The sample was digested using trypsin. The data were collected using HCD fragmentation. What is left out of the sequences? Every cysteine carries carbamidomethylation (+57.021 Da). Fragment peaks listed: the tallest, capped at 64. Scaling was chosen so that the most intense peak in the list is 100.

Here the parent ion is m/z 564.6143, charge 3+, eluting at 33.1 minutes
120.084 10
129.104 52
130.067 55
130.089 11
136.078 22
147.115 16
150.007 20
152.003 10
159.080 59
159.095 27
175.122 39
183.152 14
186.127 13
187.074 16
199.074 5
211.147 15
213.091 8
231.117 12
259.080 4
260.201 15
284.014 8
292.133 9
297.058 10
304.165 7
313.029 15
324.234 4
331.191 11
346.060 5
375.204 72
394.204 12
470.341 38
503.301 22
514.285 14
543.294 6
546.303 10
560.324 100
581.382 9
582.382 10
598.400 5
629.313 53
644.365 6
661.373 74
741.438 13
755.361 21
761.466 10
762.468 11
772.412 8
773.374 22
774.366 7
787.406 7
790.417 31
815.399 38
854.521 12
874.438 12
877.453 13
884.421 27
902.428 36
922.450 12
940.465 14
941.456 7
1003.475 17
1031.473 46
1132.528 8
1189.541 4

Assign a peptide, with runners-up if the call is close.
[Gln->pyro-Glu]-QFVRDWSETGKAER
Posterior probability: 0.99

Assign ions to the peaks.
y(1) 175.122, y(2) 304.165, y(3) 375.204, y(4) 503.301, y(5) 560.324, y(6) 661.373, y(6)(2+) 331.191, y(7) 790.417, y(8) 877.453, b(4) 514.285, b(5) 629.313, b(6) 815.399, b(7) 902.428, b(8) 1031.473, b(9) 1132.528, b(10) 1189.541, y(5)-NH3 543.294, y(7)-H2O 772.412, b(7)-H2O 884.421, a(2) 231.117, a(7) 874.438, a(8) 1003.475, int. TG 159.080, int. GK 186.127, immonium F 120.084, immonium W 159.095

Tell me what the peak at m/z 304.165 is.
The peak at m/z 304.165 belongs to y(2), i.e. the last 2 residues (ER), charge 1+.

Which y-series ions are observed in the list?
y1, y2, y3, y4, y5, y6, y7 and y8.

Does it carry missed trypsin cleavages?
2 found, after R4 and K11.